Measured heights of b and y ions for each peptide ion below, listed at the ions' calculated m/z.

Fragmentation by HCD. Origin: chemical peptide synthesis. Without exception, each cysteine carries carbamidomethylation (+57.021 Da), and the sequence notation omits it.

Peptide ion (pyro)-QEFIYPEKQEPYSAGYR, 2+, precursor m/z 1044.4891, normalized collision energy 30
175.119[90] = y1
338.182[30] = y2
388.150[659] = b3
395.204[90] = y3
466.241[90] = y4
501.234[869] = b4
553.273[90] = y5
599.796[150] = y10^2
664.298[120] = b5
712.844[839] = y12^2
716.336[30] = y6
794.376[430] = y13^2
813.389[609] = y7
850.918[30] = y14^2
924.452[50] = y15^2
942.432[250] = y8
1070.490[300] = y9
1146.547[40] = b9
1198.585[160] = y10
1275.589[70] = b10
1327.628[80] = y11
1424.680[999] = y12
1587.744[150] = y13

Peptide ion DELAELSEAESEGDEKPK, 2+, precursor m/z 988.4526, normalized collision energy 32
147.113[40] = y1
244.166[440] = y2
245.077[999] = b2
358.161[889] = b3
372.261[190] = y3
429.198[500] = b4
501.303[400] = y4
558.241[410] = b5
609.778[10] = y11^2
616.330[60] = y5
653.294[70] = y12^2
671.325[140] = b6
673.352[240] = y6
709.836[60] = y13^2
758.357[40] = b7
774.357[70] = y14^2
802.394[110] = y7
809.876[90] = y15^2
866.418[50] = y16^2
887.399[20] = b8
889.426[300] = y8
930.939[20] = y17^2
958.436[30] = b9
1018.469[210] = y9
1089.506[380] = y10
1218.548[250] = y11
1305.580[769] = y12
1418.665[390] = y13
1547.707[210] = y14
1618.744[140] = y15
1731.828[10] = y16

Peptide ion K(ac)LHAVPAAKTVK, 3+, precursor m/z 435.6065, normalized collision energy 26
147.113[120] = y1
246.181[20] = y2
246.650[60] = b4^2
273.684[30] = y5^2
284.197[60] = b2
296.184[170] = b5^2
344.711[90] = b6^2
347.229[50] = y3
357.729[999] = y7^2
380.229[20] = b7^2
421.256[200] = b3
475.324[90] = y4
492.293[440] = b4
511.311[280] = y10^2
530.319[80] = b10^2
546.361[230] = y5
567.853[20] = y11^2
591.361[629] = b5
617.398[270] = y6
714.451[529] = y7
759.451[80] = b7
813.519[20] = y8
830.488[80] = b8

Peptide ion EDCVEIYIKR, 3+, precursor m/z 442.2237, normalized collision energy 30
175.119[230] = y1
208.653[20] = y3^2
245.077[40] = b2
290.184[320] = y4^2
303.214[290] = y2
346.726[330] = y5^2
405.107[30] = b3
411.248[450] = y6^2
416.298[420] = y3
460.782[440] = y7^2
504.176[40] = b4
540.797[200] = y8^2
579.361[999] = y4
598.311[60] = y9^2
633.218[20] = b5
692.445[480] = y5
821.488[490] = y6
920.556[80] = y7

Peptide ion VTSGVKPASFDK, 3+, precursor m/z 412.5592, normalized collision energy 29
147.113[280] = y1
201.123[220] = b2
262.140[210] = y2
332.669[80] = y6^2
345.177[80] = b4
396.716[150] = y7^2
409.208[60] = y3
446.250[20] = y8^2
474.761[190] = y9^2
496.240[130] = y4
518.277[889] = y10^2
567.277[80] = y5
568.801[789] = y11^2
664.330[999] = y6
792.425[260] = y7
891.493[30] = y8
948.515[70] = y9

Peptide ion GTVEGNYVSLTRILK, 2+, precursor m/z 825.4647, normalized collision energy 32
147.113[160] = y1
159.076[70] = b2
258.145[70] = b3
260.197[120] = y2
373.281[40] = y3
387.187[60] = b4
444.209[20] = b5
529.382[100] = y4
546.842[30] = y9^2
558.252[40] = b6
603.864[60] = y10^2
630.430[200] = y5
632.375[230] = y11^2
639.328[50] = b12^2
696.896[230] = y12^2
721.315[100] = b7
743.514[180] = y6
746.430[160] = y13^2
796.954[50] = y14^2
820.384[10] = b8
830.546[999] = y7
929.614[839] = y8
1020.500[30] = b10
1092.678[430] = y9
1206.720[210] = y10
1263.742[579] = y11
1277.648[60] = b12
1390.733[50] = b13
1392.785[290] = y12
1491.853[30] = y13
1503.817[60] = b14

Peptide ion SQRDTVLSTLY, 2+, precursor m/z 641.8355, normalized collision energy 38
182.081[310] = y1
216.098[30] = b2
294.640[30] = b5^2
295.165[190] = y2
344.175[60] = b6^2
372.199[60] = b3
400.717[30] = b7^2
487.226[80] = b4
588.274[240] = b5
687.342[999] = b6
800.426[430] = b7
887.458[190] = b8
988.506[360] = b9
1067.573[10] = y9
1101.590[50] = b10

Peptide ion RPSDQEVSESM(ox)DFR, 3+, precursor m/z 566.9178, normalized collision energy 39
175.119[220] = y1
254.161[140] = b2
292.643[20] = b5^2
322.187[959] = y2
341.193[50] = b3
357.164[10] = b6^2
437.214[110] = y3
456.220[679] = b4
584.279[500] = b5
671.282[170] = y5
713.321[999] = b6
800.324[50] = y6
812.390[70] = b7
887.356[170] = y7
899.422[10] = b8

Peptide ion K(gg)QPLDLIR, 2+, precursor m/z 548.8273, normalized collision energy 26
175.119[20] = y1
371.204[280] = b2
401.287[40] = y3
516.314[20] = y4
629.398[10] = y5
696.367[20] = b5
726.451[999] = y6
854.509[30] = y7
922.536[10] = b7

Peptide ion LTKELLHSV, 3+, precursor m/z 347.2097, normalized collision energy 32
118.086[180] = y1
205.118[420] = y2
215.139[150] = b2
342.177[999] = y3
343.234[50] = b3
413.245[140] = y7^2
455.261[270] = y4
463.769[70] = y8^2
472.277[160] = b4
568.345[210] = y5
585.361[140] = b5
697.388[460] = y6
825.483[50] = y7

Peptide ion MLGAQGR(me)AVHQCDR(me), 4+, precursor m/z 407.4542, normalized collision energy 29
189.135[170] = y1
245.132[40] = b2
296.629[20] = y4^2
304.162[40] = y2
365.158[160] = y5^2
418.876[70] = y10^3
442.555[100] = y11^3
450.211[40] = y7^2
461.562[999] = y12^3
464.192[170] = y3
499.256[290] = y13^3
563.780[180] = y9^2
592.251[370] = y4
627.810[230] = y10^2
663.328[120] = y11^2
691.839[599] = y12^2
729.310[110] = y5